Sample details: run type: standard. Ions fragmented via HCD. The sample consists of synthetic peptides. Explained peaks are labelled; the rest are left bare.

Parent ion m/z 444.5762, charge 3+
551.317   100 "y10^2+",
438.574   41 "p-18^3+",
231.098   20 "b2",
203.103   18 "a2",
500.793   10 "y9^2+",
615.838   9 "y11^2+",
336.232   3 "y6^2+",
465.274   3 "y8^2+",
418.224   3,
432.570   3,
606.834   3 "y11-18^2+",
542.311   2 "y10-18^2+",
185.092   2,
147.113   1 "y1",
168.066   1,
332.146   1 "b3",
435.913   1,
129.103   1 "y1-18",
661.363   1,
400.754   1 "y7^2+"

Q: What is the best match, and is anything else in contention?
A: TETAEELRALAK
Confidence: 99%

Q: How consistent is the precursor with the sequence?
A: With a calculated m/z of 444.5770, the error comes to -1.9 ppm.

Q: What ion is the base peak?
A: That peak, m/z 551.317, is y10^2+: the last 10 residues (TAEELRALAK), charge 2+.